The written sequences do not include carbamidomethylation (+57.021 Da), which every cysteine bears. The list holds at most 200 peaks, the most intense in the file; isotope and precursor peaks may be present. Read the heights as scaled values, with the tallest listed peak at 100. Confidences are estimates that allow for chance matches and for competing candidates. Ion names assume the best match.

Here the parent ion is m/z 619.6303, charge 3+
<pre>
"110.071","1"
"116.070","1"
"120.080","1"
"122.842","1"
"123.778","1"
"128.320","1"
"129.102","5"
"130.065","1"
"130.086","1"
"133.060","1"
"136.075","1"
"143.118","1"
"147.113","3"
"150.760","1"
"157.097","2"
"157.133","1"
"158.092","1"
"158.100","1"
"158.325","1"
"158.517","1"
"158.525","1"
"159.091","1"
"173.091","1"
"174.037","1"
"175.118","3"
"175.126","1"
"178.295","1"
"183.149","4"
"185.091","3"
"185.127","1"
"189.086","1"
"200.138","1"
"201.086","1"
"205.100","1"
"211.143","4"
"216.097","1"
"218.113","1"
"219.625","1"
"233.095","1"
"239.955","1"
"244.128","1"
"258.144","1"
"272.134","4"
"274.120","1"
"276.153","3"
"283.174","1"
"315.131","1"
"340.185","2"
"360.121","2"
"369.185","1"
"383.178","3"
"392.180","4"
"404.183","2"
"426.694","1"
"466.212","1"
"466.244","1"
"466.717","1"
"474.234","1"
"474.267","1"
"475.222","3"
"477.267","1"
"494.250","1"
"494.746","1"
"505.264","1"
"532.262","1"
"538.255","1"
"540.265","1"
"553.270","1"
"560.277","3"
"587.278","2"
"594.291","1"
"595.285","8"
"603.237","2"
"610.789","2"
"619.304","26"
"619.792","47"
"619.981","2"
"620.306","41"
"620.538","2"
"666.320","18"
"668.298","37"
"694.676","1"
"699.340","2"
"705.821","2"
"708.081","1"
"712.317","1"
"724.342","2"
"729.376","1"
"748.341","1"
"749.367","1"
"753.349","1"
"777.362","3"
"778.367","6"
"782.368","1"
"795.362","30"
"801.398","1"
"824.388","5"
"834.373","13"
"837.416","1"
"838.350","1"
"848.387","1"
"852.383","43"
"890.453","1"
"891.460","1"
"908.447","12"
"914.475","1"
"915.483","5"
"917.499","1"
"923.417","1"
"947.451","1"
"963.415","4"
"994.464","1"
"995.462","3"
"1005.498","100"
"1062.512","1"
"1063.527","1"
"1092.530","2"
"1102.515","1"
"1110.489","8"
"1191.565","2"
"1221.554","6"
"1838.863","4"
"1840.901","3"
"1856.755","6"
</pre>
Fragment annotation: 175.118 y1, 595.285 y4, 666.320 y5, 795.362 y6, 908.447 y7, 1005.498 y8, 1092.530 y9, 272.134 b2, 369.185 b3, 466.244 b4, 553.270 b5, 668.298 b6, 383.178 b7(2+), 852.383 b8, 426.694 b8(2+), 475.222 b9(2+), 1062.512 b10, 1191.565 b11, 158.092 y1-NH3, 494.250 y8-H2O(2+), 538.255 y9-NH3(2+), 834.373 b8-H2O, 466.212 b9-H2O(2+), 587.278 b11-H2O(2+), 824.388 a8, 157.097 internal PS-CO, 173.091 internal EA-CO, 183.149 internal PL-CO, 185.091 internal PS, 201.086 internal EA, 211.143 internal PL, 340.185 internal PLE, 540.265 internal PLEAE, 136.075 imm(Y), 158.100 internal PS-CO 13C, 466.717 b9-H2O(2+) 13C
Best hit: RDPPSDPSPLEAEYQR
How sure: very strong, 99%
Modifications: none; Elemental formula: C79H121N23O29; Calculated mass: 1855.8701 Da; Error: -0.5 ppm; Matched intensity: 57%; Bond coverage: 12 of 15; Protein: Receptor-type tyrosine-protein phosphatase C (Ptprc, P06800); Location: 924-939; Organism: Mus musculus; Neutral mass: 1855.869 Da

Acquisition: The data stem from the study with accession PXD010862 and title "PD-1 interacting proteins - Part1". The sample originates from Mus musculus. Short-term expanded CD4+ T cells were lysed in n-dodecyl-β-maltoside buffer. Affinity purification was on Strep-Tactin beads with D-biotin elution, then tryptic digestion. Analysis was on an Orbitrap Fusion Lumos using DDA HCD for the spectral library and SWATH-MS for quantification. The proteins underwent trypsin digestion. Tandem mass spectra were obtained on Orbitrap Fusion Lumos. Charge deconvolution was applied to those fragments whose charge was readable.